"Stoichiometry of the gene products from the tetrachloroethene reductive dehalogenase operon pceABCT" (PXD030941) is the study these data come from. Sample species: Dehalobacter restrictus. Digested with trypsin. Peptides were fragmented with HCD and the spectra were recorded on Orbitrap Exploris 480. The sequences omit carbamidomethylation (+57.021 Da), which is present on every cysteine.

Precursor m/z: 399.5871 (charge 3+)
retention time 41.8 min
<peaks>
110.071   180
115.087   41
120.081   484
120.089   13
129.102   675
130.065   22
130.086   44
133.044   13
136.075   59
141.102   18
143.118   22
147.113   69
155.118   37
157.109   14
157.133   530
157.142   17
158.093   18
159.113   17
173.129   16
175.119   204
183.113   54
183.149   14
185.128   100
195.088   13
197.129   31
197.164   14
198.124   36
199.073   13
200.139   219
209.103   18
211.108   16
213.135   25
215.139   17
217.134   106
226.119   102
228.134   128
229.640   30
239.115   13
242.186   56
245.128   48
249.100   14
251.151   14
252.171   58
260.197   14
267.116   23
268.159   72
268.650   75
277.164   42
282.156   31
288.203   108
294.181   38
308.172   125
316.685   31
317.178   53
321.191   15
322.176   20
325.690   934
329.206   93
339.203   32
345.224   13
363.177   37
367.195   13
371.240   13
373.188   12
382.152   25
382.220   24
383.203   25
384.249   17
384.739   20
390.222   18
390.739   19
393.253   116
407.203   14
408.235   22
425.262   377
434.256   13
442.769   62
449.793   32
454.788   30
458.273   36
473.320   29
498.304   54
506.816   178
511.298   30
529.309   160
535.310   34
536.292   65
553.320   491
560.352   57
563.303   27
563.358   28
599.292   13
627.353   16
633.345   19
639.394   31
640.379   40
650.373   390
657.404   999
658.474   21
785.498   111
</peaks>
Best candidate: ALNLKPSGIRK (95%)
Modified residues: none
Monoisotopic mass: 1195.7401 Da
Matched intensity: 38%
Bond coverage: 8 of 10
Observed mass: 1195.739 Da
Peptide ends: one end was not made by the enzyme
Residues the ladder does not order: G8-R10
What each peak is: 129.102 (y1-H2O) | 130.086 (y1-NH3) | 147.113 (y1) | 157.133 (a2) | 185.128 (b2) | 200.139 (y3-NH3²⁺) | 329.206 (y6²⁺) | 384.249 (y7-H2O²⁺) | 384.739 (y7-NH3²⁺) | 393.253 (y7²⁺) | 449.793 (y8²⁺) | 473.320 (y4) | 498.304 (y9-NH3²⁺) | 506.816 (y9²⁺) | 511.298 (PSGIR internal) | 560.352 (y5) | 563.358 (y10²⁺) | 639.394 (y6-H2O) | 640.379 (y6-NH3) | 657.404 (y6) | 785.498 (y7)